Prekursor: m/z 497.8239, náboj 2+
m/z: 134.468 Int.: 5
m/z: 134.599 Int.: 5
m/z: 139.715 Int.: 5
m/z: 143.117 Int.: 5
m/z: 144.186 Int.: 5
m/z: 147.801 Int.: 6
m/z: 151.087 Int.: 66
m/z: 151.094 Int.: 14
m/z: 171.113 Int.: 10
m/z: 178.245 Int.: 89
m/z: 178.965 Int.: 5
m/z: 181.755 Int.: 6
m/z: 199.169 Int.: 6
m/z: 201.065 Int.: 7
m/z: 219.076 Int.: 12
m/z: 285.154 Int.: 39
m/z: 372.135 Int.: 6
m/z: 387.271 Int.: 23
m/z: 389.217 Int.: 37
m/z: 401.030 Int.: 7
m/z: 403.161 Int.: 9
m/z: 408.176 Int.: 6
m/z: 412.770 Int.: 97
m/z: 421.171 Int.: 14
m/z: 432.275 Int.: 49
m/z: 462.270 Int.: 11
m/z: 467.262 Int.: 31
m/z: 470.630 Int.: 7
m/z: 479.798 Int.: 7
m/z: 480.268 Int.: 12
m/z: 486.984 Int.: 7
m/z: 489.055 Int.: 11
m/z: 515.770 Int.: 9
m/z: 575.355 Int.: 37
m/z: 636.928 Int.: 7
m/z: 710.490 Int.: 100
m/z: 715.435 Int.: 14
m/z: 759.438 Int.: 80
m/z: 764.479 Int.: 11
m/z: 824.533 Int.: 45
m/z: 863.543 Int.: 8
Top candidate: AVNPLLRVI
Confidence in the match: very strong
Close rivals: nothing close
Modifications: none
Matched intensity: 42%
Source protein: Ran GTPase-activating protein 1 (RANGAP1, P46060)
Residues the ladder does not order: A1-V2, P4-L6
Annotated peaks: a2 = 143.12 | b2 = 171.11 | b3 = 285.15 | y3 = 387.27 | y7^2 = 412.77 | b8^2 = 432.28 | y6 = 710.49 | b7 = 764.48 | y7 = 824.53 | b8 = 863.54

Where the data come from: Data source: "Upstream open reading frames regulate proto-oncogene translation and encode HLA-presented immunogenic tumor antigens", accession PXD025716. Organism of origin: Homo sapiens. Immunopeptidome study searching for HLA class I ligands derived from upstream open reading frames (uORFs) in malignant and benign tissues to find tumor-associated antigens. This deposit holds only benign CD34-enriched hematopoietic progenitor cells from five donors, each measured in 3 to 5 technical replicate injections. The sample: material: CD34-enriched hematopoietic progenitor cells from mobilized blood; clinical group: benign (no hematological malignancy); extract: HLA class I peptides (W6/32 immunoaffinity); method: nano-LC-MS/MS, Orbitrap Fusion Lumos, CID, positive. Which protease was used? None; the peptides were measured undigested. Fragmentation mode: CID.